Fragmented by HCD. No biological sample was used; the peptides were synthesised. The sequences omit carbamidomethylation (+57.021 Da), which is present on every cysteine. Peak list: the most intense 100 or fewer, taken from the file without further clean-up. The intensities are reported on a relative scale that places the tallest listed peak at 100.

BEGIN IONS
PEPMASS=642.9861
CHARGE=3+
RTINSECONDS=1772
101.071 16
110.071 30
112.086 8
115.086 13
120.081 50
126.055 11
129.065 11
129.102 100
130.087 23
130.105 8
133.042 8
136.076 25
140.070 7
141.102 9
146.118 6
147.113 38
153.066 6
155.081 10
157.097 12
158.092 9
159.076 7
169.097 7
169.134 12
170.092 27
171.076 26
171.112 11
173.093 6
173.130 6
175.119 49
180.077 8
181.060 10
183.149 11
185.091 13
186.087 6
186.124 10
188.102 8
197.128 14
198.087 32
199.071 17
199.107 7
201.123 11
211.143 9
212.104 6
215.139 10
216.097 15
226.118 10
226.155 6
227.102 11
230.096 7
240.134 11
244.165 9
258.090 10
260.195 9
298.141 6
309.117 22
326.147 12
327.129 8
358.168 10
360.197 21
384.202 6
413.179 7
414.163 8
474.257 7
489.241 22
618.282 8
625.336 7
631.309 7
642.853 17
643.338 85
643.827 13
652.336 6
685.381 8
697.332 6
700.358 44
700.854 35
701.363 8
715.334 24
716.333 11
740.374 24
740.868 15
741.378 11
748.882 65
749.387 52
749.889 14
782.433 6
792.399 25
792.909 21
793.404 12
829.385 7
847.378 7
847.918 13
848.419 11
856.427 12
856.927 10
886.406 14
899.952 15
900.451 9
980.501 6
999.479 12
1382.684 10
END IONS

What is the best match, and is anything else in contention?
QSQSPPFRLGNPEEGQR
Reliability: high

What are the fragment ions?
a1 (101.071), immonium R-NH3 (112.086), immonium F (120.081), SP-CO internal (157.097), y1-NH3 (158.092), LG internal (171.112), y1 (175.119), SP internal (185.091), GQ internal (186.087), a2 (188.102), b2-H2O (198.087), b2-NH3 (199.071), PE-CO internal (199.107), NP internal (212.104), b2 (216.097), PE internal (227.102), b3-H2O (326.147), b3-NH3 (327.129), y6 2+ (358.168), y3 (360.197), b4-H2O (413.179), b4-NH3 (414.163), y4 (489.241), y5 (618.282), PFRLGN internal (685.381), y6-H2O (697.332), y12 2+ (700.358), y12 2+ M+1 (700.854), y6 (715.334), y6 M+1 (716.333), y13-NH3 2+ (740.374), y13 2+ (748.882), y13 2+ M+1 (749.387), y13 2+ M+2 (749.889), y14 2+ (792.399), y7 (829.385), y15-NH3 2+ (847.918), y15-NH3 2+ M+1 (848.419), y15 2+ (856.427), y15 2+ M+1 (856.927), y8 (886.406), y16 2+ (899.952), y16 2+ M+1 (900.451), y9 (999.479), y12-NH3 (1382.684)